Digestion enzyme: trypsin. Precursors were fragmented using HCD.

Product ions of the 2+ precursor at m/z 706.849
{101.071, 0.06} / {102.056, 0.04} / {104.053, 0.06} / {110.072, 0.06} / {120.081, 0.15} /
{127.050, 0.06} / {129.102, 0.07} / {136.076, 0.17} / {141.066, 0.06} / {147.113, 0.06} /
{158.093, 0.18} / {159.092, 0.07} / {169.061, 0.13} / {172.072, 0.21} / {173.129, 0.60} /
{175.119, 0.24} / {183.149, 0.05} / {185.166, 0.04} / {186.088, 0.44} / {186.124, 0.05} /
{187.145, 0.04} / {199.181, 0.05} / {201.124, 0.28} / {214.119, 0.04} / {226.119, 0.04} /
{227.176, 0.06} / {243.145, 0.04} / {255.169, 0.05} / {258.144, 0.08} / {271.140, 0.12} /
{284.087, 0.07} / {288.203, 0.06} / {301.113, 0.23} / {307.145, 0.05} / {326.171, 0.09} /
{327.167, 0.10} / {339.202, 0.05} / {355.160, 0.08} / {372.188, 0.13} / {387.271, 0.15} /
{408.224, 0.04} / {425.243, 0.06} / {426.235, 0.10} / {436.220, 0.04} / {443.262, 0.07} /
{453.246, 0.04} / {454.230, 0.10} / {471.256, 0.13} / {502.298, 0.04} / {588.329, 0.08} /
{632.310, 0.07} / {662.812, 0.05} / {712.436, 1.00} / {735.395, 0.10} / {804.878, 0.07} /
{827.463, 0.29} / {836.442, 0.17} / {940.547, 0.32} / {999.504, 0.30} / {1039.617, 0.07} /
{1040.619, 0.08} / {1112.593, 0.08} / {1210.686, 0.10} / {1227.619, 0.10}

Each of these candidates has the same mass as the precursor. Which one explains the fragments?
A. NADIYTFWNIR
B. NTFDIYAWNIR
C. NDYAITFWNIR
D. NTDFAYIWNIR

Option A. Count of matched b and y ions: 10 for A, 3 for B, 5 for C and 3 for D.

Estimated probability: 90%
Labelled peaks: 120.081 is immonium F, 136.076 is immonium Y, 158.093 is a2, 159.092 is immonium W, 169.061 is b2-NH3, 175.119 is y1, 186.088 is b2, 284.087 is b3-NH3, 288.203 is y2, 301.113 is b3, 588.329 is y4, 735.395 is y5, 836.442 is y6, 999.504 is y7, 1112.593 is y8, 1227.619 is y9
Probable co-eluting peptide: SLGNVIDPLDVIR (2+, m/z 705.90): 201.124 is b2, 258.144 is b3, 372.188 is b4, 387.271 is y3, 471.256 is b5, 502.298 is y4, 712.436 is y6, 827.463 is y7, 940.547 is y8, 1039.617 is y9, 1210.686 is y11